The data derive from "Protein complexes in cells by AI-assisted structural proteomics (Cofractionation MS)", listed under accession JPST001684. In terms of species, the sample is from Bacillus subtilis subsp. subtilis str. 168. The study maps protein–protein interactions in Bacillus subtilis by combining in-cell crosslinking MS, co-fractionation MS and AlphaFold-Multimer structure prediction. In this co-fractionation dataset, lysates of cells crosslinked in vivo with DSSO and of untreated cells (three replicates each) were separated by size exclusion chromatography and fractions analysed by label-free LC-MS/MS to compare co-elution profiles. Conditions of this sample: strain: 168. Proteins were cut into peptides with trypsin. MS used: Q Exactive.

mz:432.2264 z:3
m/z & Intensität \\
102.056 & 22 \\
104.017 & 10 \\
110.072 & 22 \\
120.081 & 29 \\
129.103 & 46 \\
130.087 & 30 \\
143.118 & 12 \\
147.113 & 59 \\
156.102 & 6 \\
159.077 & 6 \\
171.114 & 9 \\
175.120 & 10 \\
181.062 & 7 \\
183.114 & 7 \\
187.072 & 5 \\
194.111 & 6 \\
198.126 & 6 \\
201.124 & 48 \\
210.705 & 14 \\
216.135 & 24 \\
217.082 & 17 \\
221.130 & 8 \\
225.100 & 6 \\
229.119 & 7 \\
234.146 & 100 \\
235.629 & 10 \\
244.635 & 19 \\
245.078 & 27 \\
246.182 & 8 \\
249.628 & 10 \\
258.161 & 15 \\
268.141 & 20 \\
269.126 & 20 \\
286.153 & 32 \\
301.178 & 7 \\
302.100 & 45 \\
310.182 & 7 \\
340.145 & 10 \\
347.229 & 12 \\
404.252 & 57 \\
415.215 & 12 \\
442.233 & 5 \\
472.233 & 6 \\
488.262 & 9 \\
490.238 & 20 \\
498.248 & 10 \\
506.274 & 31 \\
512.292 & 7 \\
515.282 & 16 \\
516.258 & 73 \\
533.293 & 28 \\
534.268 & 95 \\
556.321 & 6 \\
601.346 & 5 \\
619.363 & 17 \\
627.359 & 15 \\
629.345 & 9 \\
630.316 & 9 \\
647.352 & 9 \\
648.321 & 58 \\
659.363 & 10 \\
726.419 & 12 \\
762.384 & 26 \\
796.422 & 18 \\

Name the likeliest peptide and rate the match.
- ERFTLDEGLSK [99%]

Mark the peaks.
a1 (102.056), immonium F (120.081), y1-H2O (129.103), y1-NH3 (130.087), int GL-CO (143.118), y1 (147.113), int EG-CO (159.077), int GL (171.114), int LS-H2O (183.114), int EG (187.072), int LS (201.124), y2-H2O (216.135), int DE-CO (217.082), int LD (229.119), y2 (234.146), int DE (245.078), b2-H2O (268.141), b2-NH3 (269.126), b2 (286.153), int DEG (302.100), y3 (347.229), y4 (404.252), a4 (506.274), y5-H2O (515.282), b4-H2O (516.258), y5 (533.293), b4 (534.268), b5-H2O (629.345), b5 (647.352), y6 (648.321), b6 (762.384)

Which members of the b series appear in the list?
b2, b4, b5 and b6.